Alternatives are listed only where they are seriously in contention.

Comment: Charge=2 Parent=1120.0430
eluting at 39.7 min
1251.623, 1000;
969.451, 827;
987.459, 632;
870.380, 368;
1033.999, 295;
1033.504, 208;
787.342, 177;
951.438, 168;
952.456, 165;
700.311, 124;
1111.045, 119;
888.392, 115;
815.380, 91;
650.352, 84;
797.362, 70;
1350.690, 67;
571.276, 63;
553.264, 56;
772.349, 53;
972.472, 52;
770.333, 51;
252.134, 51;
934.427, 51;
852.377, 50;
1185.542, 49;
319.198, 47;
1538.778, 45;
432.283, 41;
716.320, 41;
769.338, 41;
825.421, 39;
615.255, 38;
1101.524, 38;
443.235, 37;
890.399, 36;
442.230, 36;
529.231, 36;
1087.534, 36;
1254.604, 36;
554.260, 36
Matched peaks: 252.13 [b3-H2O]; 319.20 [y3]; 432.28 [y4]; 442.23 [b5]; 553.26 [b6-H2O]; 571.28 [b6]; 650.35 [y6]; 700.31 [b7]; 769.34 [b8-H2O]; 787.34 [b8]; 825.42 [y16-H2O^2]; 870.38 [b9-H2O]; 888.39 [b9]; 969.45 [b10-H2O]; 987.46 [b10]; 1033.50 [y20^2]; 1034.00 [y20^2+i]; 1111.05 [precursor-NH3^2]; 1185.54 [b12]; 1251.62 [y12]; 1350.69 [y13]; 1538.78 [y15]
Matches: {"ATPATEESTVPTTQSSAM(ox)LATK as its M+1 isotope": "90%"}
PTMs: oxidation on M18
Monoisotopic mass: 2237.0733 Da
Source protein: CaM kinase-like vesicle-associated protein (CAMKV, Q8NCB2)
Protein's organism: Homo sapiens
Precursor neutral mass: 2238.071 Da (M+1 peak)

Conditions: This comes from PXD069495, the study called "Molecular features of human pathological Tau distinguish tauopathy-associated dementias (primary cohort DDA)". The sample was sourced from Homo sapiens. Recorded for this sample: material: cerebral cortex; clinical group: chronic traumatic encephalopathy; extract: sarkosyl-insoluble fraction. Digestion of the proteins employed trypsin. Recorded on timsTOF Pro.